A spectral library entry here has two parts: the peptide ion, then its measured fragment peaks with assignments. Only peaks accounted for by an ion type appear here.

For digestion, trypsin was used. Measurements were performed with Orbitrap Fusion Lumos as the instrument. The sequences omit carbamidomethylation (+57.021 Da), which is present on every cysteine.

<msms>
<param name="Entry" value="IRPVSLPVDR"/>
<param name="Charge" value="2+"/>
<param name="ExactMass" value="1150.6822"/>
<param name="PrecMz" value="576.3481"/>
<mz>175.119 253.165 270.192 469.240 486.267 666.430 686.383 862.543 882.502 977.577 1021.584 1151.688</mz>
<intensity>0.08 0.10 0.04 0.01 0.01 0.02 0.02 0.01 0.20 0.07 0.01 1.00</intensity>
<ann>"y1" "b2-NH3" "b2" "y4-NH3" "y4" "b6" "y6" "b8" "y8" "b9" "y9-NH3" "prec"</ann>
</msms>
Match probability: 99%

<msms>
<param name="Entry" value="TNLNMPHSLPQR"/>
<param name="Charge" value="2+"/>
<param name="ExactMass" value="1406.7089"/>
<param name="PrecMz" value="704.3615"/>
<mz>175.119 200.139 216.097 228.134 235.118 329.182 383.204 400.229 426.197 443.223 513.318 574.266 600.347 737.406 817.439 834.456 965.497 1079.538 1192.622</mz>
<intensity>0.07 0.04 0.28 0.06 0.05 0.09 0.03 0.23 0.05 0.08 0.05 0.05 0.15 0.18 0.03 1.00 0.17 0.22 0.10</intensity>
<ann>"y1" "internal-NL-CO" "b2" "internal-NL" "internal-PH" "b3" "y3-NH3" "y3" "b4-NH3" "b4" "y4" "b5" "y5" "y6" "y7-NH3" "y7" "y8" "y9" "y10"</ann>
</msms>
Match probability: 99%

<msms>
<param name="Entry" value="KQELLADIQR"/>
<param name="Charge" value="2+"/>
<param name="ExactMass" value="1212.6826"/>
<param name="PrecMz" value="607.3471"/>
<mz>101.070 101.107 158.092 175.119 239.149 240.134 257.160 258.108 303.177 368.191 371.190 386.203 416.260 531.288 602.325 715.408 798.431 828.492 957.533 1067.586 1068.566 1085.592</mz>
<intensity>0.04 0.04 0.04 0.76 0.13 0.13 0.10 0.05 0.04 0.04 0.05 0.14 0.33 0.14 0.44 0.46 0.05 0.45 1.00 0.17 0.17 0.62</intensity>
<ann>"Q immonium" "a1" "y1-NH3" "y1" "b2-H2O" "b2-NH3" "b2" "internal-QE" "y2" "b3-H2O" "internal-QEL" "b3" "y3" "y4" "y5" "y6" "b7" "y7" "y8" "y9-H2O" "y9-NH3" "y9"</ann>
</msms>
Match probability: 99%